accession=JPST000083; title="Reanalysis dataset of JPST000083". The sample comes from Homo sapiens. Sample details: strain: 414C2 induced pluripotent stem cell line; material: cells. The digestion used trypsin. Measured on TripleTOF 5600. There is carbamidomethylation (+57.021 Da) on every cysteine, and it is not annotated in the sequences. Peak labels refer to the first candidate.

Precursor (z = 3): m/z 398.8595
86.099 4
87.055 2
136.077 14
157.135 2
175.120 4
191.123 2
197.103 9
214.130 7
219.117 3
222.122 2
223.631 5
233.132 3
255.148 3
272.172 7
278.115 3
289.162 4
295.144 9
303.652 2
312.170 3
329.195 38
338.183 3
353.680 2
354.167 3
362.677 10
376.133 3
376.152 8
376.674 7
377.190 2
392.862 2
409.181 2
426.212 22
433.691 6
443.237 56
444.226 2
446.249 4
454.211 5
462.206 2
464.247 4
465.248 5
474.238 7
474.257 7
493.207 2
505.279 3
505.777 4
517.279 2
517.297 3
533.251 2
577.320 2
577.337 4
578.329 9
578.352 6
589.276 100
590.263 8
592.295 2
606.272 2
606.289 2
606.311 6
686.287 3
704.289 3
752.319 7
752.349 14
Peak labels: Imm-N = 87.055, Imm-Y = 136.077, y1 = 175.120, b2-17 = 197.103, b2 = 214.130, y4^2+ = 222.122, y2-17 = 255.148, y2 = 272.172, internal-YN = 278.115, b5^2+ = 295.144, y5^2+ = 303.652, y3-17 = 312.170, y3 = 329.195, internal-PYD = 376.152, b6^2+ = 376.674, parent-18^3+ = 392.862, y4-17 = 426.212, b7^2+ = 433.691, y4 = 443.237, a4 = 446.249, b8^2+ = 462.206, b4 = 474.238, b5 = 589.276, y5 = 606.289, y6-17 = 704.289, b6 = 752.349
Suggested sequence: GRPYDYNGPR (confidence 99%)
Elemental formula: C52H75N17O16
Precursor mass error: -0.9 ppm
Explained intensity: 71%
Bonds covered: 7 of 9
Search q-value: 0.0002
Species: Homo sapiens